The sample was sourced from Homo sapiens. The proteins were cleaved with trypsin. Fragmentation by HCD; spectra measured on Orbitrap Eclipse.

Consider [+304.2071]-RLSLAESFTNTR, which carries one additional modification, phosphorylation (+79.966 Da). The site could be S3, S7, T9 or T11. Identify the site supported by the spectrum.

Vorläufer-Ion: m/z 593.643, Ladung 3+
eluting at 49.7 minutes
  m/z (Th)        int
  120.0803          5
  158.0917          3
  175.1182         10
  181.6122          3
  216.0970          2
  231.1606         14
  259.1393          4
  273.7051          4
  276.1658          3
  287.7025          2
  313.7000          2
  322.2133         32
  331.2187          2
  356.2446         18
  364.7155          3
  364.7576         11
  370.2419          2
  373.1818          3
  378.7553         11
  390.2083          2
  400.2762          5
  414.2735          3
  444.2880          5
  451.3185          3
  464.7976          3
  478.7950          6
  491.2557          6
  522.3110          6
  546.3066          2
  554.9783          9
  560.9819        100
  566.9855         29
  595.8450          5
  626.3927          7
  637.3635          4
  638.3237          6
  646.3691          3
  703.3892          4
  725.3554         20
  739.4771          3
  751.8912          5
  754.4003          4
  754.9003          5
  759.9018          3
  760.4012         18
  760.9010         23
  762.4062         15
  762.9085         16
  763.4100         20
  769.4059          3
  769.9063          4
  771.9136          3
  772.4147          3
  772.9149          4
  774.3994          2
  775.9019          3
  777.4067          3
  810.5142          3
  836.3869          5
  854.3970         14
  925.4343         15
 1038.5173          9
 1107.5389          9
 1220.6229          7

Answer: S3 ([+304.2071]-RLS[+79.9663]LAESFTNTR). y6 at 725.3554, y7 at 854.3970 and y8 at 925.4343 will fit S3 but will not fit S7. S3, not T9, is consistent with y6 at 725.3554, y7 at 854.3970 and y8 at 925.4343. Fits S3, not T11: y6 at 725.3554, y7 at 854.3970 and y8 at 925.4343.

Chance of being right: 99%
Marked peaks: {"120.0803": "immonium F", "158.0917": "y1-17", "175.1182": "y1", "216.0970": "internal TN", "231.1606": "b1(2+)", "259.1393": "y2-17", "276.1658": "y2", "287.7025": "b2(2+)", "322.2133": "b3-98(2+)", "373.1818": "y3-17", "378.7553": "b4-98(2+)", "390.2083": "y3", "414.2735": "b5-98(2+)", "478.7950": "b6-98(2+)", "491.2557": "y4", "522.3110": "b7-98(2+)", "560.9819": "parent-98(3+)", "595.8450": "b8-98(2+)", "638.3237": "y5", "646.3691": "b9-98(2+)", "703.3892": "b10-98(2+)", "725.3554": "y6", "836.3869": "y7-18", "854.3970": "y7", "925.4343": "y8", "1038.5173": "y9", "1107.5389": "y10-98", "1220.6229": "y11-98"}